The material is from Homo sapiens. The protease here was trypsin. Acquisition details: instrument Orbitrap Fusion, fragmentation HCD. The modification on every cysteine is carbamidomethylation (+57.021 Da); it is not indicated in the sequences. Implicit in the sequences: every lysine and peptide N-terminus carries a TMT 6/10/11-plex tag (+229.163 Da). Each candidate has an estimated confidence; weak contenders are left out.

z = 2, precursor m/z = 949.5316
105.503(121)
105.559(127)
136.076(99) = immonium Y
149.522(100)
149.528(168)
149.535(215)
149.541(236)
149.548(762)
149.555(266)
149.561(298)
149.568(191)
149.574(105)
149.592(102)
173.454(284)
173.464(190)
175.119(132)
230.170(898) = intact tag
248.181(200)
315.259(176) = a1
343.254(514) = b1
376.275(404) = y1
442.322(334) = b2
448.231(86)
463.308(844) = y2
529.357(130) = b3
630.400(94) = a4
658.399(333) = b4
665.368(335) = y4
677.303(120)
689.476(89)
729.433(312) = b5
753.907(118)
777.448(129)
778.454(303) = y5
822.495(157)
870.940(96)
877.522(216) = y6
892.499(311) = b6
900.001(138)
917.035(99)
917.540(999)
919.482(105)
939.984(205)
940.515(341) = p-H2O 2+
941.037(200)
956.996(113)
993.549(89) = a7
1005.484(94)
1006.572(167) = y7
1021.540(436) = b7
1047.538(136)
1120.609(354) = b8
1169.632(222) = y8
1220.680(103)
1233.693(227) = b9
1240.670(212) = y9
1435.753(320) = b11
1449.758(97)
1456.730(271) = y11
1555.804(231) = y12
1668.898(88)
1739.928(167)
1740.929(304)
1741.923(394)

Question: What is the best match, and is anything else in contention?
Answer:
1. LVSEAYEVLSDSK (prob. 0.99)

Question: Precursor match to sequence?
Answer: The expected m/z is 949.5298, making the error +1.9 ppm.

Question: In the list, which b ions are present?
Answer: b1, b2, b3, b4, b5, b6, b7, b8, b9 and b11.

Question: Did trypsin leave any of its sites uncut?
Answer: None present.

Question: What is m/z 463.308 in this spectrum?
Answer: The peak at m/z 463.308 is y2: the last 2 residues (SK), charge 1+.